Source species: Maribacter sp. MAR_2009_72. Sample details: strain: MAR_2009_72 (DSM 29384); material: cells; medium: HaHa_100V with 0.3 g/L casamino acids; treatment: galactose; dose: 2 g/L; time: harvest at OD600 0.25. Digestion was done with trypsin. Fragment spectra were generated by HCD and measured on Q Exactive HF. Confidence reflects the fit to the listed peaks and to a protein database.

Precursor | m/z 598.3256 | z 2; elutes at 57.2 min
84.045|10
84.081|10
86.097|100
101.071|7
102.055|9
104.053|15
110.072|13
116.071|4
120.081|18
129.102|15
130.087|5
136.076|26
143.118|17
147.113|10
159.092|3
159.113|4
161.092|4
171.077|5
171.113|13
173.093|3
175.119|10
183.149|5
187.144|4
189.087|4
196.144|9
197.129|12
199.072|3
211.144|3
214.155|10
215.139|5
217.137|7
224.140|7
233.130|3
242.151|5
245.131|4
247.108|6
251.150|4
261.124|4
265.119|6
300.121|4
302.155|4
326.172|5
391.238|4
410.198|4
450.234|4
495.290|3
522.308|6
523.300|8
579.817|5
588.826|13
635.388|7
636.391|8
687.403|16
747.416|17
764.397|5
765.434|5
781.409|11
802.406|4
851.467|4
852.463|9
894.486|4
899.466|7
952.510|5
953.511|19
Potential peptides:
1. IGMITAVEFSK (0.90)
Modifications: none | Formula: C54H90N12O16S | Matched intensity: 41% | Measured neutral mass: 1194.637 Da
Fragment matches:
84.045|10 imm E-H2O
84.081|10 imm K-NH3
86.097|100 imm L/I
101.071|7 unassigned
102.055|9 imm E
104.053|15 imm M
110.072|13 unassigned
116.071|4 unassigned
120.081|18 imm F
129.102|15 y1-H2O
130.087|5 y1-NH3
136.076|26 unassigned
143.118|17 a2
147.113|10 y1
159.092|3 unassigned
159.113|4 unassigned
161.092|4 unassigned
171.077|5 unassigned
171.113|13 b2
173.093|3 unassigned
175.119|10 unassigned
183.149|5 unassigned
187.144|4 unassigned
189.087|4 unassigned
196.144|9 unassigned
197.129|12 unassigned
199.072|3 unassigned
211.144|3 unassigned
214.155|10 unassigned
215.139|5 unassigned
217.137|7 unassigned
224.140|7 unassigned
233.130|3 unassigned
242.151|5 unassigned
245.131|4 unassigned
247.108|6 unassigned
251.150|4 unassigned
261.124|4 unassigned
265.119|6 unassigned
300.121|4 unassigned
302.155|4 b3
326.172|5 unassigned
391.238|4 unassigned
410.198|4 unassigned
450.234|4 unassigned
495.290|3 unassigned
522.308|6 unassigned
523.300|8 unassigned
579.817|5 unassigned
588.826|13 unassigned
635.388|7 unassigned
636.391|8 unassigned
687.403|16 unassigned
747.416|17 unassigned
764.397|5 unassigned
765.434|5 unassigned
781.409|11 y7
802.406|4 unassigned
851.467|4 unassigned
852.463|9 unassigned
894.486|4 y8
899.466|7 unassigned
952.510|5 unassigned
953.511|19 unassigned